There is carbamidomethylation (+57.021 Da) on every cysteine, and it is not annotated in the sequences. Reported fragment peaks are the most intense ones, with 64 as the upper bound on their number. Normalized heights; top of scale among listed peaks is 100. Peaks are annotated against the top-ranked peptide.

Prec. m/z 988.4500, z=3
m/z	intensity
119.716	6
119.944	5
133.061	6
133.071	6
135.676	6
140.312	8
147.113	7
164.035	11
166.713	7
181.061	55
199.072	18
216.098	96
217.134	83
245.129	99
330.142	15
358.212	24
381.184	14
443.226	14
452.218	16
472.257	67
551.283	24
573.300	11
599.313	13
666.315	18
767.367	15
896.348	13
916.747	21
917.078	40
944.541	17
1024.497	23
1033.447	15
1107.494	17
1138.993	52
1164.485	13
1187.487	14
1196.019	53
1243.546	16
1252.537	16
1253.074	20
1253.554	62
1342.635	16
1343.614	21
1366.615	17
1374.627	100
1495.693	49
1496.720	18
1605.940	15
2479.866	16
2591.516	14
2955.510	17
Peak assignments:
m/z 147.11: y(1)
m/z 381.18: y(3)
m/z 452.22: y(4)
m/z 551.28: y(5)
m/z 666.32: y(6)
m/z 767.37: y(7)
m/z 1024.50: y(10)
m/z 1495.69: y(15)
m/z 1138.99: y(22)²⁺
m/z 1196.02: y(23)²⁺
m/z 1252.54: y(24)²⁺
m/z 1374.63: y(26)²⁺
m/z 916.75: y(26)³⁺
m/z 216.10: b(2)
m/z 573.30: b(5)
m/z 1187.49: y(23)-NH3²⁺
m/z 1243.55: y(24)-H2O²⁺
m/z 199.07: b(2)-NH3
m/z 1033.45: b(20)-H2O²⁺
m/z 217.13: internal PF-CO
m/z 245.13: internal PF
m/z 358.21: internal PFI
m/z 472.26: internal PFIN
m/z 917.08: y(26)³⁺ iso1
Putative peptide: SQPFINPDSQGHCPATSDSGITDVAM[Oxidation]SK
Conf.: highly likely
Modified residues: oxidation on M26
Precursor error: +7.0 ppm
Intensity explained: 67%
Observed mass: 2962.328 Da

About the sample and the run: Sample origin: Homo sapiens. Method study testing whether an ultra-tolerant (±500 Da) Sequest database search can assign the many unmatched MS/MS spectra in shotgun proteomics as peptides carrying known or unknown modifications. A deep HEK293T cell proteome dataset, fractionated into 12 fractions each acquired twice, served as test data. Conditions of this sample: strain: HEK293T; material: cells; method: Q Exactive, data-dependent MS/MS. Digestion: trypsin. Note that fragmentation was by HCD.